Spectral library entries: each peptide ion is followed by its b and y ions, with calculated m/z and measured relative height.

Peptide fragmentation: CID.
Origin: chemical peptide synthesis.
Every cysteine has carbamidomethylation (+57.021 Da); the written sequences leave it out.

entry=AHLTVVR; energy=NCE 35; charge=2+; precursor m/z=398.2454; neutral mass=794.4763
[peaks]
(175.119; 7) (y1)
(209.103; 64) (b2)
(274.187; 3) (y2)
(294.197; 1) (y5^2)
(322.187; 27) (b3)
(362.727; 32) (y6^2)
(373.256; 7) (y3)
(423.235; 4) (b4)
(474.303; 39) (y4)
(522.303; 2) (b5)
(587.388; 100) (y5)
(621.372; 3) (b6)
//

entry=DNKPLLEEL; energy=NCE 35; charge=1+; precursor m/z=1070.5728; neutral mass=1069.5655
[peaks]
(503.271; 2) (y4)
(568.309; 7) (b5)
(616.355; 1) (y5)
(681.393; 16) (b6)
(713.408; 86) (y6)
(810.436; 30) (b7)
(841.503; 17) (y7)
(939.478; 45) (b8)
(955.546; 100) (y8)
//

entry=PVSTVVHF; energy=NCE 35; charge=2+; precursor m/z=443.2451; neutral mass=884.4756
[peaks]
(166.086; 9) (y1)
(197.128; 26) (b2)
(284.160; 7) (b3)
(303.145; 11) (y2)
(360.706; 32) (b7^2)
(385.208; 2) (b4)
(394.719; 4) (y7^2)
(402.214; 7) (y3)
(484.277; 4) (b5)
(501.282; 4) (y4)
(583.345; 12) (b6)
(602.330; 7) (y5)
(689.362; 100) (y6)
(720.404; 9) (b7)
(788.430; 8) (y7)
//

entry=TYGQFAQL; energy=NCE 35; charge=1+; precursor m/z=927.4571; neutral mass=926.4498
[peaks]
(331.198; 2) (y3)
(450.198; 16) (b4)
(478.266; 17) (y4)
(597.267; 45) (b5)
(606.325; 10) (y5)
(663.346; 44) (y6)
(668.304; 64) (b6)
(796.362; 100) (b7)
(826.409; 5) (y7)
//